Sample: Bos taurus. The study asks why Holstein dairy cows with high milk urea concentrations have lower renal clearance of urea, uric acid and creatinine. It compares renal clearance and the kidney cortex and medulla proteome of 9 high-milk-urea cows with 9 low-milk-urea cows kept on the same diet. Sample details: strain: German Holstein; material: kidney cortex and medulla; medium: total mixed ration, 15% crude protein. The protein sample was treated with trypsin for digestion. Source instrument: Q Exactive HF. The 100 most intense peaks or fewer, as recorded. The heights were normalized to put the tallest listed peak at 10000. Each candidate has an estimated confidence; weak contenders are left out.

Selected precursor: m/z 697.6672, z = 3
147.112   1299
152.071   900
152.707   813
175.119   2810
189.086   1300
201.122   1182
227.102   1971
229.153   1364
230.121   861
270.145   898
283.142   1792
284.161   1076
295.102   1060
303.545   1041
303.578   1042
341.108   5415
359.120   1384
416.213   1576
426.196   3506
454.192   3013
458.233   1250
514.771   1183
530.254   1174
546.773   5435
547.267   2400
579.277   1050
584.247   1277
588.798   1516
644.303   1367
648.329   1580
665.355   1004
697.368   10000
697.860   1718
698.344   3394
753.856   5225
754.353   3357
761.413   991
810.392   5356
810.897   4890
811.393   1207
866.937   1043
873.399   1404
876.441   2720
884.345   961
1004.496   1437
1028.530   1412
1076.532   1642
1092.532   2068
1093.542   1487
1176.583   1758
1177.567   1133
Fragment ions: 175.119 = y1 | 648.329 = y5 | 761.413 = y6 | 876.441 = y7 | 1004.496 = y8 | 1176.583 = y10 | 588.798 = y10^2+ | 753.856 = y13^2+ | 810.392 = y14^2+ | 866.937 = y15^2+ | 359.120 = b4 | 341.108 = b4-H2O | 454.192 = b5-H2O | 201.122 = LS internal | 754.353 = y13^2+ iso1 | 810.897 = y14^2+ iso1 | 811.393 = y14^2+ iso2
Best hit: EGGDILSDQTAQDLESEKR
Chance of being right: 99%
Calculated monoisotopic mass: 2089.9764 Da | Precursor mass error: +1.6 ppm | Intensity explained: 42% | Backbone bonds with an ion: 9 of 18 | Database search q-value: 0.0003 | Order not fixed by the main ion series: E1-D4, S7-Q9, T10-A11, E15-K18